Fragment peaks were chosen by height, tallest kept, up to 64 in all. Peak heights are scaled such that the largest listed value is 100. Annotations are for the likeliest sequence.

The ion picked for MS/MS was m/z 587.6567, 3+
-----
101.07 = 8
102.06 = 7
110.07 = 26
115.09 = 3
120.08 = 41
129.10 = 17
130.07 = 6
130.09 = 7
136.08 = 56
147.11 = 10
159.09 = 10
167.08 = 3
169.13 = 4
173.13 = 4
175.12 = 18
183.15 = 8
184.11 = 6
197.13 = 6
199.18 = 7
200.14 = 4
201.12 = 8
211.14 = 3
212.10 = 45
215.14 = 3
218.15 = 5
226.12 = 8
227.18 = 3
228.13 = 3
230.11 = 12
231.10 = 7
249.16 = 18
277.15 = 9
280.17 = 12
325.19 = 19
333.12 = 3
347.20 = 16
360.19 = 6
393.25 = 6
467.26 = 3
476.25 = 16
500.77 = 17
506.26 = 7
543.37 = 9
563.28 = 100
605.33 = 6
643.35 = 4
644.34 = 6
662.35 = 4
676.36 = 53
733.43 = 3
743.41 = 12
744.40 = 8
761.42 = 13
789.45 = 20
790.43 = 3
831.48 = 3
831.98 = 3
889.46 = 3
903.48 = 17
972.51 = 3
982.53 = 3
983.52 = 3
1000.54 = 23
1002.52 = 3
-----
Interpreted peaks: 563.28 = y5, 136.08 = immonium Y, 676.36 = y6, 212.10 = internal-PN, 1000.54 = y9, 789.45 = y7, 325.19 = internal-PNL, 175.12 = y1, 249.16 = a2, 500.77 = y9++, 903.48 = y8, 347.20 = y3, 476.25 = y4, 761.42 = b7, 230.11 = y4-NH3++, 743.41 = b7-H2O, 277.15 = b2, 101.07 = immonium Q, 744.40 = b7-NH3, 201.12 = internal-LS, 199.18 = internal-LL-CO, 102.06 = immonium E, 506.26 = b4, 360.19 = b3-H2O, 197.13 = internal-VP, 184.11 = internal-PN-CO, 644.34 = b6-H2O, 605.33 = b5, 662.35 = b6, 169.13 = internal-VP-CO, 173.13 = internal-LS-CO, 200.14 = internal-QV-CO, 972.51 = b9, 228.13 = internal-QV, 227.18 = internal-LL, 983.52 = y9-NH3, 982.53 = y9-H2O
Sequences that fit: {"LYTQVGVPNLLSEATR": "firm, 99%"}
PTMs: none; Molecular formula: C78H129N21O25; Calculated monoisotopic mass: 1759.9468 Da; Precursor error: +0.8 ppm; Source protein: AAEL000344-PA (AaeL_AAEL000344, A0A1S4EVK5); Species: Aedes aegypti

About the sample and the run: The sample was prepared from Aedes aegypti aegypti. Sample details: material: eggshell from mature ovarian follicles; extract: 6 M guanidine hydrochloride extraction, gel band; time: 4 days after blood meal. Cleavage enzyme: trypsin. Instrument of acquisition: Q Exactive Plus.